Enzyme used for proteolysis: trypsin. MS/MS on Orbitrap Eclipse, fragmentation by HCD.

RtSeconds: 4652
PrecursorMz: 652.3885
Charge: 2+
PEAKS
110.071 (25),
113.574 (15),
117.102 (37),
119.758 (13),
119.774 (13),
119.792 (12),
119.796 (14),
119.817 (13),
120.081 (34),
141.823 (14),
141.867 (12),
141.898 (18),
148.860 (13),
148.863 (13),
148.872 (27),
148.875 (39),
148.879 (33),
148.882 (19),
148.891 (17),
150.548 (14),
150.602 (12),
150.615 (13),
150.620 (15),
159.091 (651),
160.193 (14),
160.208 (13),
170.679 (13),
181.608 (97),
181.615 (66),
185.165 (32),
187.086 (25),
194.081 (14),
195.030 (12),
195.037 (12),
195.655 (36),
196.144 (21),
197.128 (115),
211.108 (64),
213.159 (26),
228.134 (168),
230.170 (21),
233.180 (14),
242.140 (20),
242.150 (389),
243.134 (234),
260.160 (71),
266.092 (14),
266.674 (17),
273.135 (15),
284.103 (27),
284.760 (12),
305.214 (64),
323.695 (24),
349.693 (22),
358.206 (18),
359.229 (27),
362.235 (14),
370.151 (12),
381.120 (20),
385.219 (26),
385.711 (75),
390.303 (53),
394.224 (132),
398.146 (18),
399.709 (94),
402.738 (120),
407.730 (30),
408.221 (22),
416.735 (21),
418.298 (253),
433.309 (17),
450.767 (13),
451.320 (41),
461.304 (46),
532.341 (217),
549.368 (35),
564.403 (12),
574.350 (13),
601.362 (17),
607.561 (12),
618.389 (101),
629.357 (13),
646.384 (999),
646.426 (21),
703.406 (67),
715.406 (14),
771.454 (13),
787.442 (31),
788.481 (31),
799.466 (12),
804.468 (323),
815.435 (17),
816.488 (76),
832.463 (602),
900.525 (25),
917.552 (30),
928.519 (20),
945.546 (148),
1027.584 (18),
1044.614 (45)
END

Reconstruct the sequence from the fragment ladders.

The precursor has m/z 652.3885 and charge 2+, which gives a neutral mass of 1302.762 Da.

Reading the b ions from the N-terminus, with a proton (1.007) as the start:
b1 418.298: +417.291 = L/I with the terminal +304.21
b2 532.341: +114.043 = N
b3 646.384: +114.043 = N
b4 832.463: +186.079 = W
b5 945.546: +113.083 = L/I
b6 1044.614: +99.068 = V
Step from the final b ion to the whole peptide (MH+ - H2O): 241.15 = possibly L/I + Q (order not shown)

Together the steps give (+304.21)-LNNWLV(241.15 Da), with each open stretch written as its mass. Leu and Ile weigh the same, so both are written L.

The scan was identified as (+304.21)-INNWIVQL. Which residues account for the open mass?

QL accounts for the 241.15 gap (calc. 241.143).
Total: 1302.762 Da calculated, 1302.762 Da from the precursor.

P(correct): 99%
Assigned peaks: [(646.384, "b3"), (159.091, "immonium W"), (832.463, "b4"), (242.150, "y2-H2O"), (804.468, "a4"), (418.298, "b1"), (243.134, "y2-NH3"), (532.341, "b2"), (228.134, "internal VQ"), (945.546, "b5"), (618.389, "a3"), (260.160, "y2"), (305.214, "tag ion"), (390.303, "a1"), (1044.614, "b6"), (185.165, "internal IV-CO"), (917.552, "a5"), (359.229, "y3"), (213.159, "internal IV"), (928.519, "b5-NH3"), (1027.584, "b6-NH3"), (815.435, "b4-NH3"), (629.357, "b3-NH3")]